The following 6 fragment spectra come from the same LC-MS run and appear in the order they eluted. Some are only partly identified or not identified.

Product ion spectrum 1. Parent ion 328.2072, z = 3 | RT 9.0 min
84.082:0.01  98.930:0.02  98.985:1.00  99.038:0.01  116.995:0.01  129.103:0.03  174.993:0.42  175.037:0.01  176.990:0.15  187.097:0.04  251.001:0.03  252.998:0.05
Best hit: none found
Precursor neutral mass: 981.600 Da

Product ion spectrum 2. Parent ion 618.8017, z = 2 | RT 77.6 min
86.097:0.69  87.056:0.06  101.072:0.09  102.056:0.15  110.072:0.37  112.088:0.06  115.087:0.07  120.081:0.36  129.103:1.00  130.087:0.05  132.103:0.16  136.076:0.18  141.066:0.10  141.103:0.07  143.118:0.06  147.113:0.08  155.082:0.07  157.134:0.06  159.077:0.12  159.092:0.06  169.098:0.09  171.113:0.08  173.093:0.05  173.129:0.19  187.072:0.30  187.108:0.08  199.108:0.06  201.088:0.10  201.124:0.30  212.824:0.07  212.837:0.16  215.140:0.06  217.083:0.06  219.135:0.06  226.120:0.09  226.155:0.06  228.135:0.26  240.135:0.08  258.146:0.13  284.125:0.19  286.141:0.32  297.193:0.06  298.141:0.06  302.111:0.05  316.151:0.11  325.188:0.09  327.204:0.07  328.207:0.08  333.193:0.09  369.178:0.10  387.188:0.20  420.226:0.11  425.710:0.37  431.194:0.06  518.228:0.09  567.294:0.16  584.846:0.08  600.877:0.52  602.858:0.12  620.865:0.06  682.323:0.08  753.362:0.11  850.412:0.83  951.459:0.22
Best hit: no reliable match
Precursor neutral mass: 1235.589 Da

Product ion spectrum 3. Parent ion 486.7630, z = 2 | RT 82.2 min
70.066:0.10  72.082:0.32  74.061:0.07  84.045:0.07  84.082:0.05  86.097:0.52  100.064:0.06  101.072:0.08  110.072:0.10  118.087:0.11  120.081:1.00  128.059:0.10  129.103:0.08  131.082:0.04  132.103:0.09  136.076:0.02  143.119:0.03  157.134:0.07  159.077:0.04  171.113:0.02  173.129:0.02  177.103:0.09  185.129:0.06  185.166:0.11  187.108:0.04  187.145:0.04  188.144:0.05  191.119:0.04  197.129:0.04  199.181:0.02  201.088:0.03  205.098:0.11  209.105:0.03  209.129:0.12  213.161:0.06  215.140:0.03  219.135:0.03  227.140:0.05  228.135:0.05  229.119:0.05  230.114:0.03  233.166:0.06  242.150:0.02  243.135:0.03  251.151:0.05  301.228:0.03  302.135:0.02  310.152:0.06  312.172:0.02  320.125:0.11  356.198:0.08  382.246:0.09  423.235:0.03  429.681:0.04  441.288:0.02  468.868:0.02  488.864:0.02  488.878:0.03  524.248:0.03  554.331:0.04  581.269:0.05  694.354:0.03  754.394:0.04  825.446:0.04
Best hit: FGDVTAHLL
Probability: 75%
Precursor neutral mass: 971.511 Da
Peaks accounted for:
70.066:0.10(unassigned)  72.082:0.32(immonium V)  74.061:0.07(immonium T)  84.045:0.07(unassigned)  84.082:0.05(unassigned)  86.097:0.52(immonium L/I)  100.064:0.06(unassigned)  101.072:0.08(unassigned)  110.072:0.10(immonium H)  118.087:0.11(unassigned)  120.081:1.00(immonium F)  128.059:0.10(unassigned)  129.103:0.08(unassigned)  131.082:0.04(unassigned)  132.103:0.09(y1)  136.076:0.02(unassigned)  143.119:0.03(unassigned)  157.134:0.07(unassigned)  159.077:0.04(unassigned)  171.113:0.02(unassigned)  173.129:0.02(unassigned)  177.103:0.09(a2)  185.129:0.06(unassigned)  185.166:0.11(unassigned)  187.108:0.04(unassigned)  187.145:0.04(unassigned)  188.144:0.05(unassigned)  191.119:0.04(unassigned)  197.129:0.04(unassigned)  199.181:0.02(unassigned)  201.088:0.03(unassigned)  205.098:0.11(b2)  209.105:0.03(internal AH)  209.129:0.12(unassigned)  213.161:0.06(unassigned)  215.140:0.03(unassigned)  219.135:0.03(unassigned)  227.140:0.05(unassigned)  228.135:0.05(unassigned)  229.119:0.05(unassigned)  230.114:0.03(unassigned)  233.166:0.06(unassigned)  242.150:0.02(unassigned)  243.135:0.03(unassigned)  251.151:0.05(internal HL)  301.228:0.03(unassigned)  302.135:0.02(unassigned)  310.152:0.06(internal TAH)  312.172:0.02(unassigned)  320.125:0.11(b3)  356.198:0.08(unassigned)  382.246:0.09(y3)  423.235:0.03(internal TAHL)  429.681:0.04(unassigned)  441.288:0.02(unassigned)  468.868:0.02(unassigned)  488.864:0.02(unassigned)  488.878:0.03(unassigned)  524.248:0.03(unassigned)  554.331:0.04(y5)  581.269:0.05(unassigned)  694.354:0.03(unassigned)  754.394:0.04(unassigned)  825.446:0.04(y8)

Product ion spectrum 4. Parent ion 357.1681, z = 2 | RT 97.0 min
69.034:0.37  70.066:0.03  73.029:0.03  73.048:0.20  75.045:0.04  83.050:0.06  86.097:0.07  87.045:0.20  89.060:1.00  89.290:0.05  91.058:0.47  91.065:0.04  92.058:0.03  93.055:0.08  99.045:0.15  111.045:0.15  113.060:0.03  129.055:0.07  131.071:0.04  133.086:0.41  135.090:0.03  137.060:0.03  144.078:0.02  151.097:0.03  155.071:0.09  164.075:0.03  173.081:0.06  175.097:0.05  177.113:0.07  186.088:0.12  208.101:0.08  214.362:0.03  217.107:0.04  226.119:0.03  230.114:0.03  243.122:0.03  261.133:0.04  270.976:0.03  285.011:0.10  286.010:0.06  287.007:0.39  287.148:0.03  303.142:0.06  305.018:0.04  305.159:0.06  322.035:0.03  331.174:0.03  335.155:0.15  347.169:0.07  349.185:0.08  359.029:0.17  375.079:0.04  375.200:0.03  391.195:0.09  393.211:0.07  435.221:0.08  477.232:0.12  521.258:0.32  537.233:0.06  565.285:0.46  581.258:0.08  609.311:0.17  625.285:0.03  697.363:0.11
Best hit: none found
Precursor neutral mass: 712.322 Da

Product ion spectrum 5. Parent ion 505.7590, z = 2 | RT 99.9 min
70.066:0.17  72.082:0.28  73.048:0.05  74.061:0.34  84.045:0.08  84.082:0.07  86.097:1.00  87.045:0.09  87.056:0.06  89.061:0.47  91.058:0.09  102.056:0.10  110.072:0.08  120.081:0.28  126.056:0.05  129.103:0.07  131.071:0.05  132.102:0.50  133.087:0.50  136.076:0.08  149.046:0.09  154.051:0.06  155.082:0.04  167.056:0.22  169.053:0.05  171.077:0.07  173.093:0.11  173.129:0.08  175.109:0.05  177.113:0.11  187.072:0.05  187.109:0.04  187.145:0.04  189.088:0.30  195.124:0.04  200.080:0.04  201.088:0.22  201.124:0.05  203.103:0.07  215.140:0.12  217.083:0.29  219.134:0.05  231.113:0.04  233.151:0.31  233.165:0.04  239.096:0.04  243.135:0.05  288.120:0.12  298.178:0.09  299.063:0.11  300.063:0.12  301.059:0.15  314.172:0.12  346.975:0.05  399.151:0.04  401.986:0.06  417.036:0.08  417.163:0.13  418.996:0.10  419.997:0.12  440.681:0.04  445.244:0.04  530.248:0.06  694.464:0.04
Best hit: SEAEIFTTL
Probability: 95%
Mods: none
Precursor error: +6.6 ppm
Intensity explained: 44%
Precursor neutral mass: 1009.503 Da
Peaks accounted for:
70.066:0.17(unassigned)  72.082:0.28(unassigned)  73.048:0.05(unassigned)  74.061:0.34(immonium T)  84.045:0.08(immonium E-H2O)  84.082:0.07(unassigned)  86.097:1.00(immonium L/I)  87.045:0.09(unassigned)  87.056:0.06(unassigned)  89.061:0.47(unassigned)  91.058:0.09(unassigned)  102.056:0.10(immonium E)  110.072:0.08(unassigned)  120.081:0.28(immonium F)  126.056:0.05(unassigned)  129.103:0.07(unassigned)  131.071:0.05(unassigned)  132.102:0.50(y1)  133.087:0.50(unassigned)  136.076:0.08(unassigned)  149.046:0.09(unassigned)  154.051:0.06(unassigned)  155.082:0.04(unassigned)  167.056:0.22(unassigned)  169.053:0.05(unassigned)  171.077:0.07(unassigned)  173.093:0.11(unassigned)  173.129:0.08(unassigned)  175.109:0.05(unassigned)  177.113:0.11(unassigned)  187.072:0.05(unassigned)  187.109:0.04(unassigned)  187.145:0.04(unassigned)  189.088:0.30(a2)  195.124:0.04(unassigned)  200.080:0.04(unassigned)  201.088:0.22(unassigned)  201.124:0.05(unassigned)  203.103:0.07(unassigned)  215.140:0.12(y2-H2O)  217.083:0.29(b2)  219.134:0.05(unassigned)  231.113:0.04(unassigned)  233.151:0.31(y2)  233.165:0.04(unassigned)  239.096:0.04(unassigned)  243.135:0.05(unassigned)  288.120:0.12(b3)  298.178:0.09(unassigned)  299.063:0.11(unassigned)  300.063:0.12(unassigned)  301.059:0.15(unassigned)  314.172:0.12(internal AEI)  346.975:0.05(unassigned)  399.151:0.04(b4-H2O)  401.986:0.06(unassigned)  417.036:0.08(unassigned)  417.163:0.13(b4)  418.996:0.10(unassigned)  419.997:0.12(unassigned)  440.681:0.04(unassigned)  445.244:0.04(unassigned)  530.248:0.06(b5)  694.464:0.04(unassigned)

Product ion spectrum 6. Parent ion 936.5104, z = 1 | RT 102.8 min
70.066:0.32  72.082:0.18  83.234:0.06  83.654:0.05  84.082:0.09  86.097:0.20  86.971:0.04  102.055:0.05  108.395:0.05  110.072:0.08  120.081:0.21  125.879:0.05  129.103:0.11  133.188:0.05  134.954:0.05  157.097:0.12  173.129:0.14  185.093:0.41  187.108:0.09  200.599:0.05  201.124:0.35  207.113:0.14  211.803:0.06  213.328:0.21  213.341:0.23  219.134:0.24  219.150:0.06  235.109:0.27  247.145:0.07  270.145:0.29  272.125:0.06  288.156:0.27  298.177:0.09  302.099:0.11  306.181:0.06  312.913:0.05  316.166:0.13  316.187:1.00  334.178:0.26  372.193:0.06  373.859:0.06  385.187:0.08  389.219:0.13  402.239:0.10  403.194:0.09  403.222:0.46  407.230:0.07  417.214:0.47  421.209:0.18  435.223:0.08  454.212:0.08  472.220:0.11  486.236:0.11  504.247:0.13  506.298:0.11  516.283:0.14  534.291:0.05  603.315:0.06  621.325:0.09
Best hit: SLSFVSPSL
Probability: 95%
Mods: none
Precursor error: +7.2 ppm
Intensity explained: 70%
Precursor neutral mass: 935.503 Da
Peaks accounted for:
70.066:0.32(immonium P)  72.082:0.18(immonium V)  83.234:0.06(unassigned)  83.654:0.05(unassigned)  84.082:0.09(unassigned)  86.097:0.20(immonium L/I)  86.971:0.04(unassigned)  102.055:0.05(unassigned)  108.395:0.05(unassigned)  110.072:0.08(unassigned)  120.081:0.21(immonium F)  125.879:0.05(unassigned)  129.103:0.11(unassigned)  133.188:0.05(unassigned)  134.954:0.05(unassigned)  157.097:0.12(internal SP-CO)  173.129:0.14(a2)  185.093:0.41(internal SP)  187.108:0.09(internal VS)  200.599:0.05(unassigned)  201.124:0.35(b2)  207.113:0.14(internal SF-CO)  211.803:0.06(unassigned)  213.328:0.21(unassigned)  213.341:0.23(unassigned)  219.134:0.24(y2)  219.150:0.06(internal FV-CO)  235.109:0.27(internal SF)  247.145:0.07(internal FV)  270.145:0.29(unassigned)  272.125:0.06(internal SPS)  288.156:0.27(b3)  298.177:0.09(y3-H2O)  302.099:0.11(unassigned)  306.181:0.06(unassigned)  312.913:0.05(unassigned)  316.166:0.13(internal SFV-H2O)  316.187:1.00(y3)  334.178:0.26(internal SFV)  372.193:0.06(unassigned)  373.859:0.06(unassigned)  385.187:0.08(unassigned)  389.219:0.13(unassigned)  402.239:0.10(unassigned)  403.194:0.09(unassigned)  403.222:0.46(y4)  407.230:0.07(a4)  417.214:0.47(b4-H2O)  421.209:0.18(internal SFVS)  435.223:0.08(b4)  454.212:0.08(unassigned)  472.220:0.11(unassigned)  486.236:0.11(unassigned)  504.247:0.13(unassigned)  506.298:0.11(a5)  516.283:0.14(b5-H2O)  534.291:0.05(b5)  603.315:0.06(b6-H2O)  621.325:0.09(b6)

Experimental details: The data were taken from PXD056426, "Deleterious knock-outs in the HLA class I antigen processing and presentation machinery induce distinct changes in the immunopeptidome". Sample species: Homo sapiens. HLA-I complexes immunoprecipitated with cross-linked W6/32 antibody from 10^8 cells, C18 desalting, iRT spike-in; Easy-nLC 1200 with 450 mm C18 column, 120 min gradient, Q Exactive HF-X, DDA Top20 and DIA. Experimental condition: strain: HAP1; material: cultured cells; extract: HLA class I immunopeptides (W6/32 immunoprecipitation). Digestion: none; peptides measured without protease treatment. Ion dissociation was performed by HCD.